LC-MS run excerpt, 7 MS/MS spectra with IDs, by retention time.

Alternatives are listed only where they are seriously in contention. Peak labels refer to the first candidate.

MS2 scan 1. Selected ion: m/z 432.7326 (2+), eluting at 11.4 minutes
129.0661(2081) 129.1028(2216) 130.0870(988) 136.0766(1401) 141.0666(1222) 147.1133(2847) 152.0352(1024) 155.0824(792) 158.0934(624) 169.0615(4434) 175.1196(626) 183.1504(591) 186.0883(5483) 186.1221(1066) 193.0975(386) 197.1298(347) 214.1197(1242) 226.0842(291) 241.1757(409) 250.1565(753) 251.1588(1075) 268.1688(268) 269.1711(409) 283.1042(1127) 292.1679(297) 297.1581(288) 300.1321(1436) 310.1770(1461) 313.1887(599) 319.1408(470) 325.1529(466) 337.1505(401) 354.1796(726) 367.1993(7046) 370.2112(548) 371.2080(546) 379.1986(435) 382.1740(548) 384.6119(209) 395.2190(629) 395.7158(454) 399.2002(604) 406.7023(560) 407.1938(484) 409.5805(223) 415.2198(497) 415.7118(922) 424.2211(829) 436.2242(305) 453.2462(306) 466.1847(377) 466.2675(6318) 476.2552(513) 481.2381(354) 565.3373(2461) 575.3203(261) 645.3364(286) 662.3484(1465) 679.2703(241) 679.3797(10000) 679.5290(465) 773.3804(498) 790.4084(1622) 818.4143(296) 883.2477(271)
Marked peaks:
147.11  y1 +K
310.18  y2 +Y
367.20  y3 +G
466.27  y4 +V
565.34  y5 +V
679.38  y6 +N
186.09  b2 +GQ
300.13  b3 +N
399.20  b4 +V
129.10  y1-H2O
130.09  y1-NH3
292.17  y2-H2O
662.35  y6-NH3
790.41  y7-NH3
169.06  b2-NH3
283.10  b3-NH3
382.17  b4-NH3
481.24  b5-NH3
158.09  a2
371.21  a4
424.22  precursor-NH3++
214.12  int NV
313.19  int NVV
370.21  int NVVG
136.08  imm(Y)
Matches:
#1 GQNVVGYK (prob. 0.99)
Precursor mass error: +0.6 ppm

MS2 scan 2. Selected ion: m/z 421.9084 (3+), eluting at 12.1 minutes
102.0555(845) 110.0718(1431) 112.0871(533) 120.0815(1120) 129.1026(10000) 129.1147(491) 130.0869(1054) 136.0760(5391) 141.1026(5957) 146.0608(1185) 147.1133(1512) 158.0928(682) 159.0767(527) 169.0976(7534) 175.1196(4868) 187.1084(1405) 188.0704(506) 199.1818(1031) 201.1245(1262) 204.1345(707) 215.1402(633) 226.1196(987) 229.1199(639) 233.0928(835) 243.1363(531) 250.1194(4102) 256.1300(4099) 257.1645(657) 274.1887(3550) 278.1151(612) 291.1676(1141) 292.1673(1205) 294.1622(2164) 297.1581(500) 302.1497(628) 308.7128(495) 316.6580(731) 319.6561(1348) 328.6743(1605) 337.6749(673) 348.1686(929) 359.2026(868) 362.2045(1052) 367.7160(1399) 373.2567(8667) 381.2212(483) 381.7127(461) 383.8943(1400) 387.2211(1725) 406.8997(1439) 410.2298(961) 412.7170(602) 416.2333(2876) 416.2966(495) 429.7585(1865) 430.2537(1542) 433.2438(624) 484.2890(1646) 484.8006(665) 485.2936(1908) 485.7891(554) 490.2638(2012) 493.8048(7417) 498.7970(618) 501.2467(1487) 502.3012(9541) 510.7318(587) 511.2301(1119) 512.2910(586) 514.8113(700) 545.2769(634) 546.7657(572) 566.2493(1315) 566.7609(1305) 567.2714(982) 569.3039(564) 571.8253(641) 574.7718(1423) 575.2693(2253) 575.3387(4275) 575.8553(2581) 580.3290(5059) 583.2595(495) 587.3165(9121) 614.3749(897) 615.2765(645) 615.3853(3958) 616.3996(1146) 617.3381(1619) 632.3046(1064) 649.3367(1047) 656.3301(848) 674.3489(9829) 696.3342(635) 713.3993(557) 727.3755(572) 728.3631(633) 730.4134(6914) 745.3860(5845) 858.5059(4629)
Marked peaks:
175.12  y1 +R
274.19  y2 +V
373.26  y3 +V
502.30  y4 +E
615.39  y5 +I
730.41  y6 +D
858.51  y7 +K
429.76  y7++
493.80  y8++ +K
575.34  y9++ +Y
383.89  y9+++
278.12  b2 +NY
649.34  b5 +KKD
381.71  b6++ +I
158.09  y1-NH3
257.16  y2-NH3
484.29  y4-H2O
484.80  y8-H2O++
485.29  y8-NH3++
632.30  b5-NH3
316.66  b5-NH3++
745.39  b6-NH3
250.12  a2
416.23  precursor-NH3+++
201.12  int DI-CO
215.14  int IE-CO
229.12  int DI
243.14  int IE
292.17  int YK
102.06  imm(E)
112.09  imm(R-NH3)
129.11  imm(R)
136.08  imm(Y)
Matches:
#1 NYKKDIEVVR (prob. 0.99)
Precursor mass error: +4.0 ppm
From protein: Mandelate racemase/muconate lactonizing enzyme family protein (GFC01_00335, A0A6N7ILC9)

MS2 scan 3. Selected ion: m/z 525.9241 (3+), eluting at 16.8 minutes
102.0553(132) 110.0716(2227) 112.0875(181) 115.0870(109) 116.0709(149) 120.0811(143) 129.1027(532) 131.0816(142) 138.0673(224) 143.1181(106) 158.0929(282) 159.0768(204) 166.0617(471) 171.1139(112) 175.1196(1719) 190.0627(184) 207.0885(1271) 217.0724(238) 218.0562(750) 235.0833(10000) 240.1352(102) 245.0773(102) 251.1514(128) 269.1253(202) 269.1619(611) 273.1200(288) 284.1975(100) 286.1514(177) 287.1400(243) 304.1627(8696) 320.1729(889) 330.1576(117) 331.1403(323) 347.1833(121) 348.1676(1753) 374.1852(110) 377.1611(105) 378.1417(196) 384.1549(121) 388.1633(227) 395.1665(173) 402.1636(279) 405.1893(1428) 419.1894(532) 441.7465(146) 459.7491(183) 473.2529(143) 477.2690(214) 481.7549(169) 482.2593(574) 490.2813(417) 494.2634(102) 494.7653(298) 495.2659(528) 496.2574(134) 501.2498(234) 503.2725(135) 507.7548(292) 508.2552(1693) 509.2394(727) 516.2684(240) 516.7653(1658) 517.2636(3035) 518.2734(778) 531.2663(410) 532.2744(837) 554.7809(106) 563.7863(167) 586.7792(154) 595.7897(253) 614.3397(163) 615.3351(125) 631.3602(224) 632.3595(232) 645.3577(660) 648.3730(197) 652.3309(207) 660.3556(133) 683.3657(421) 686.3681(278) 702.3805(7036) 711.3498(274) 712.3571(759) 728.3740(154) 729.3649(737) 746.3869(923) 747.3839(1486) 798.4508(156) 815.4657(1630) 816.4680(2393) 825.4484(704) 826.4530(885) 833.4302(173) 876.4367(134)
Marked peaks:
175.12  y1 +R
503.27  y4 +WAA
374.19  y6++ +PM[+15.9949]
531.27  y9++ +GEK
595.79  y10++ +E
652.33  y11++ +L
159.08  b2 +TG
273.12  b3 +N
158.09  y1-NH3
683.37  y6-CH4SO
563.79  y10-CH4SO++
586.78  y10-H2O++
131.08  a2
102.06  imm(E)
112.09  imm(R-NH3)
Matches:
#1 TGNLEGEKPM[+15.9949]WAAR (prob. 0.90)
Precursor mass error: -0.4 ppm
From protein: Thiamine thiazole synthase (thi4, A0A1M6K7G9)

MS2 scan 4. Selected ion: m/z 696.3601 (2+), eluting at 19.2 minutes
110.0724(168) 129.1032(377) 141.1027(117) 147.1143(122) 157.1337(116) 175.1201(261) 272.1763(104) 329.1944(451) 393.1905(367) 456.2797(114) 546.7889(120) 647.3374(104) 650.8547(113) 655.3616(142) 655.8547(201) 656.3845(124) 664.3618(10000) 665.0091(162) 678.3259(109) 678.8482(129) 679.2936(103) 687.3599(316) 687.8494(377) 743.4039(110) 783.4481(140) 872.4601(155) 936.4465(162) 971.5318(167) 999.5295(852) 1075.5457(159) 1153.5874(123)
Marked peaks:
175.12  y1 +R
393.19  y3 +M[+15.9949]A
936.45  y8
456.28  b3 +LWR
783.45  b6 +EVV
999.53  b8 +TD
329.19  y3-CH4SO
743.40  y7-CH4SO
272.18  a2
971.53  a8
664.36  precursor-CH4SO++
687.36  precursor-H2O++
687.85  precursor-NH3++
Matches:
#1 LWREVVTDM[+15.9949]AR (prob. 0.90)
Precursor mass error: +2.1 ppm
From protein: 3-isopropylmalate dehydrogenase (leuB, A0A1M6E4N2)

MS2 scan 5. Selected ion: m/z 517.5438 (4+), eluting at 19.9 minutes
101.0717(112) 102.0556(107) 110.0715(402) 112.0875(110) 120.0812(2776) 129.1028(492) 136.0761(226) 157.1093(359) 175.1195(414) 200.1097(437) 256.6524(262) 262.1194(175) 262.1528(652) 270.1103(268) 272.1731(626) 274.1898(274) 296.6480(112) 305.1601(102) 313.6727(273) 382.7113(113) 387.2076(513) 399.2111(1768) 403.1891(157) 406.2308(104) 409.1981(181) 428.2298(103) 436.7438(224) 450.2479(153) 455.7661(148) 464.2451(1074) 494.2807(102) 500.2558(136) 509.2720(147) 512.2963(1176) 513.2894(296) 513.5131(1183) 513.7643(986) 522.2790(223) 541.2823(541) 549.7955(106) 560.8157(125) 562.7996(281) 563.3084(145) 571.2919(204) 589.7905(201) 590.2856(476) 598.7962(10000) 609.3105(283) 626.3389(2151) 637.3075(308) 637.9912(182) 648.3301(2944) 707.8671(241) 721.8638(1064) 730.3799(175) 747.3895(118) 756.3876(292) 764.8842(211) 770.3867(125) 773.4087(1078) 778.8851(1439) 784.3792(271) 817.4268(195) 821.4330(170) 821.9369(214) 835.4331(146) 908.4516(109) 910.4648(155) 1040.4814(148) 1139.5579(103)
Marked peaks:
175.12  y1 +R
262.15  y2 +S
406.23  y7++
455.77  y8++ +V
817.43  b7
157.11  y1-H2O
560.82  y10-NH3++
513.29  precursor-NH3++++
101.07  imm(Q)
102.06  imm(E)
110.07  imm(H)
112.09  imm(R-NH3)
136.08  imm(Y)
Matches:
#1 ASLRYPEIQVVAVNHKSR (prob. 0.90)
Precursor mass error: +3.7 ppm
From protein: Glyceraldehyde-3-phosphate dehydrogenase (SAMN02745219_00590, A0A1M6C463)
Likely also present: RPPGREAYPGDVFNLHSR [z=4] - y3 399.21, y4 512.30, y5 626.34, y6 773.41

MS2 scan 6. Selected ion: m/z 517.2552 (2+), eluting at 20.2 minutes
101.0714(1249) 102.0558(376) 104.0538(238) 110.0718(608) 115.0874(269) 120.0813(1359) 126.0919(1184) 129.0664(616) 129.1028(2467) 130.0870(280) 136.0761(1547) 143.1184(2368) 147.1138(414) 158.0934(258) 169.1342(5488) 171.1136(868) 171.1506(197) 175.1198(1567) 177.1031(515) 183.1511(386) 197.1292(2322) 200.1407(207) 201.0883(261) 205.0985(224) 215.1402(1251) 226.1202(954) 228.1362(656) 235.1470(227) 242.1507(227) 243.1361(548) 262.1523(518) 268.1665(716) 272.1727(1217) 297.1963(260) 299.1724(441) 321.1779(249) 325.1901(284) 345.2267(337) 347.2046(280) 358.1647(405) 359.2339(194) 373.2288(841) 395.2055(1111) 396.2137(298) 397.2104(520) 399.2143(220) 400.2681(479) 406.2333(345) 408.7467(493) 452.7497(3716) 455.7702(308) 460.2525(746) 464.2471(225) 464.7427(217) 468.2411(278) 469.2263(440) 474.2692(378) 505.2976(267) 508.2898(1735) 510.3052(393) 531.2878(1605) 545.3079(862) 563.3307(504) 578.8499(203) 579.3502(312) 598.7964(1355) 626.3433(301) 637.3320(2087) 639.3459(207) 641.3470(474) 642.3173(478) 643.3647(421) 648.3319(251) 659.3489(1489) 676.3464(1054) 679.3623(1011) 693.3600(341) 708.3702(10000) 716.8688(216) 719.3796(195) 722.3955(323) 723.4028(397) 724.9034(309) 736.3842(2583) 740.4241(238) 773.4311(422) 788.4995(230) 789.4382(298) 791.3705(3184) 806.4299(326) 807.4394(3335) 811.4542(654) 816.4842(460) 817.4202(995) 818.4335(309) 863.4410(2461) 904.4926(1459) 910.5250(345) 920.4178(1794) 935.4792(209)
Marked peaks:
175.12  y1 +R
345.23  y3 +GL
474.27  y4 +E
545.31  y5 +A
676.35  y6 +M
791.37  y7 +D
920.42  y8 +E
243.14  b2 +IE
358.16  b3 +D
158.09  y1-NH3
215.14  a2
102.06  imm(E)
104.05  imm(M)
Matches:
#1 IEDMAEGLR (prob. 0.90)
Precursor mass error: +4.7 ppm
Likely also present: ASLRYPEIQVVAVNHKSR [z=4] - y2 262.15, y5 641.35, y6 740.42, y7 811.45, b7 817.42, y8 910.53

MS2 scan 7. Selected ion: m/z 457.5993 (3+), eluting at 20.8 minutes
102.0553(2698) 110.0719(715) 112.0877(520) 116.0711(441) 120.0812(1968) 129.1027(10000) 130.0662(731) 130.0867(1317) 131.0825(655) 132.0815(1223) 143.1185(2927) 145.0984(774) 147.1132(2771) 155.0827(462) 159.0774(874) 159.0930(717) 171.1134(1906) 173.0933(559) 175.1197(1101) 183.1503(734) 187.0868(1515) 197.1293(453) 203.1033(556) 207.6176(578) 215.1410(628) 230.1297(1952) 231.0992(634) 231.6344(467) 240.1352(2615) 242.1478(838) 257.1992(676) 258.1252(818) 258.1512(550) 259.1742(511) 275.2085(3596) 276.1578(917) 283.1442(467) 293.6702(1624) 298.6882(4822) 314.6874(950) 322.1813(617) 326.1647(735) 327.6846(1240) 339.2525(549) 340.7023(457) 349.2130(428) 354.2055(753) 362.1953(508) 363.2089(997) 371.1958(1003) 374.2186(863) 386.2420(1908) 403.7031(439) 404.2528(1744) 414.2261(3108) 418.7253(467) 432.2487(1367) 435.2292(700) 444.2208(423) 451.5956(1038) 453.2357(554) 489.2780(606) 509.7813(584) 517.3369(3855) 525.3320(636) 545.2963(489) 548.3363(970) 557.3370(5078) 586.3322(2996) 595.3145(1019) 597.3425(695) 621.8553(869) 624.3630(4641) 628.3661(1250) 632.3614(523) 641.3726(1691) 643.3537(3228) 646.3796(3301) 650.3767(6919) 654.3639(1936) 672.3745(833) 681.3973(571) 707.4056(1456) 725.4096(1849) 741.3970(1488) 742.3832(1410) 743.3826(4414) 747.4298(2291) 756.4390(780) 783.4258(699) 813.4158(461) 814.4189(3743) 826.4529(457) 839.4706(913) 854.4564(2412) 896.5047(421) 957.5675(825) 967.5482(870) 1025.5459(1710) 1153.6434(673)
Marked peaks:
147.11  y1 +K
275.21  y2 +K
404.25  y3 +E
517.34  y4 +L
259.17  y4++
646.38  y5 +E
747.43  y6 +T
374.22  y6++
957.57  y8 +PL
557.34  y9++ +R
650.38  y10++ +W
258.13  b2 +AW
414.23  b3 +R
207.62  b3++
624.36  b5 +PL
725.41  b6 +T
363.21  b6++
854.46  b7 +E
967.55  b8 +L
129.10  y1-H2O
130.09  y1-NH3
257.20  y2-H2O
386.24  y3-H2O
628.37  y5-H2O
314.69  y5-H2O++
548.34  y9-H2O++
641.37  y10-H2O++
707.41  b6-H2O
354.21  b6-H2O++
418.73  b7-H2O++
230.13  a2
451.60  precursor-H2O+++
197.13  int LT-H2O
203.10  int TE-CO
215.14  int LT
231.10  int TE
102.06  imm(E)
112.09  imm(R-NH3)
159.09  imm(W)
Matches:
#1 AWRPLTELEKK (prob. 0.99)
Precursor mass error: +3.1 ppm
From protein: Citryl-CoA synthetase large subunit (SAMN02745219_00433, A0A1M6BKV7)
Likely also present: VAFYGVEK [z=2] - b2 171.11, y2 276.16, y4 432.25, y5 595.31, y6 742.38, y7 813.42

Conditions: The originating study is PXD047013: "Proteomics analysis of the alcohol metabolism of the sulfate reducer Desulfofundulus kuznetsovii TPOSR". Taxonomy: Desulfofundulus sp. TPOSR. Experimental condition: strain: TPOSR (DSM 110707); genome: GCF_011393055.1; material: cells; treatment: lactate (20 mM) as electron donor; time: mid-exponential phase. Proteins were digested with trypsin. For these measurements the instrument was Orbitrap Exploris 480 and fragmentation was done by HCD.